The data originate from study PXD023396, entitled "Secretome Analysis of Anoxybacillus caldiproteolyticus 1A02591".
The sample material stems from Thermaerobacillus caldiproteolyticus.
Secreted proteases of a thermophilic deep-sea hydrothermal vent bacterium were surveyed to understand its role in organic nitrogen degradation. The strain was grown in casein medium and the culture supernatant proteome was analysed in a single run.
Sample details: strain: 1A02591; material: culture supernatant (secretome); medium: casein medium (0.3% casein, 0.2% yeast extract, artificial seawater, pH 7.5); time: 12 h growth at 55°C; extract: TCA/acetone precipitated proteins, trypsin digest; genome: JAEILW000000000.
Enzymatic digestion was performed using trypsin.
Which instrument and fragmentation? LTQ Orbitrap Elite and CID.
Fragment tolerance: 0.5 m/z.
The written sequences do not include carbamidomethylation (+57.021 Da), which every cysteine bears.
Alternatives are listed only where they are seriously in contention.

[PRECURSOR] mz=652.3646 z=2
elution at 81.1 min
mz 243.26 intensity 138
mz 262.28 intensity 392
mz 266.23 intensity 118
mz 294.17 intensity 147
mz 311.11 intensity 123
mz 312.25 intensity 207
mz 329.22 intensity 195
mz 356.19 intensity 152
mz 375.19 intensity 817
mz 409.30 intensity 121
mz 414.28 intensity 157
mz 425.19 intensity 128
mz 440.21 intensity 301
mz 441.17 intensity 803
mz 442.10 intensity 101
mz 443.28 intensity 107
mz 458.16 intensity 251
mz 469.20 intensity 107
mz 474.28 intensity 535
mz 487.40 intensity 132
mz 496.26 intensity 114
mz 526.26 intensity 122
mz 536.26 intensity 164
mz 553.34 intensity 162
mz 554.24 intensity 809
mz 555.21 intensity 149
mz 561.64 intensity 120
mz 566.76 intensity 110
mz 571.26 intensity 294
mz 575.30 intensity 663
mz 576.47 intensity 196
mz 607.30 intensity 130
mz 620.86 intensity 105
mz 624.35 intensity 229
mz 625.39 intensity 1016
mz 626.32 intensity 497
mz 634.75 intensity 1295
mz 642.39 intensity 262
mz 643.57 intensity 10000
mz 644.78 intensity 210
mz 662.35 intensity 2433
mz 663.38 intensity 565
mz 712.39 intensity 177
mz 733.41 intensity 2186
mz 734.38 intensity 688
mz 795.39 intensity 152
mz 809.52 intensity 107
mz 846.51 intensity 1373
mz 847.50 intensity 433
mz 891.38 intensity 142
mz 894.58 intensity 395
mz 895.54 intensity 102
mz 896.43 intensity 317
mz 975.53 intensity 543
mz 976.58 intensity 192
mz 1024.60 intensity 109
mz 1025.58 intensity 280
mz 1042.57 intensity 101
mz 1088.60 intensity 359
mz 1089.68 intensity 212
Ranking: {"QSLELASTVLSR": "near certain, 99%"}
Elemental formula: C55H98N16O20
Calculated mass: 1302.7143 Da
Bond coverage: 9 of 11
Protein's organism: Thermaerobacillus caldiproteolyticus
Observed mass: 1302.715 Da
Marked peaks:
mz 243.26 intensity 138 unassigned
mz 262.28 intensity 392 y2
mz 266.23 intensity 118 unassigned
mz 294.17 intensity 147 unassigned
mz 311.11 intensity 123 unassigned
mz 312.25 intensity 207 b3-NH3
mz 329.22 intensity 195 unassigned
mz 356.19 intensity 152 unassigned
mz 375.19 intensity 817 y3
mz 409.30 intensity 121 unassigned
mz 414.28 intensity 157 unassigned
mz 425.19 intensity 128 unassigned
mz 440.21 intensity 301 b4-H2O
mz 441.17 intensity 803 b4-NH3
mz 442.10 intensity 101 b4-NH3 M+1
mz 443.28 intensity 107 unassigned
mz 458.16 intensity 251 b4
mz 469.20 intensity 107 unassigned
mz 474.28 intensity 535 y4
mz 487.40 intensity 132 unassigned
mz 496.26 intensity 114 unassigned
mz 526.26 intensity 122 unassigned
mz 536.26 intensity 164 unassigned
mz 553.34 intensity 162 unassigned
mz 554.24 intensity 809 b5-NH3
mz 555.21 intensity 149 b5-NH3 M+1
mz 561.64 intensity 120 unassigned
mz 566.76 intensity 110 unassigned
mz 571.26 intensity 294 b5
mz 575.30 intensity 663 y5
mz 576.47 intensity 196 y5 M+1
mz 607.30 intensity 130 unassigned
mz 620.86 intensity 105 unassigned
mz 624.35 intensity 229 b6-H2O
mz 625.39 intensity 1016 b6-NH3
mz 626.32 intensity 497 b6-NH3 M+1
mz 634.75 intensity 1295 unassigned
mz 642.39 intensity 262 b6
mz 643.57 intensity 10000 precursor-H2O++
mz 644.78 intensity 210 unassigned
mz 662.35 intensity 2433 y6
mz 663.38 intensity 565 y6 M+1
mz 712.39 intensity 177 unassigned
mz 733.41 intensity 2186 y7
mz 734.38 intensity 688 y7 M+1
mz 795.39 intensity 152 unassigned
mz 809.52 intensity 107 unassigned
mz 846.51 intensity 1373 y8
mz 847.50 intensity 433 y8 M+1
mz 891.38 intensity 142 unassigned
mz 894.58 intensity 395 unassigned
mz 895.54 intensity 102 unassigned
mz 896.43 intensity 317 unassigned
mz 975.53 intensity 543 y9
mz 976.58 intensity 192 y9 M+1
mz 1024.60 intensity 109 unassigned
mz 1025.58 intensity 280 b10-NH3
mz 1042.57 intensity 101 unassigned
mz 1088.60 intensity 359 y10
mz 1089.68 intensity 212 y10 M+1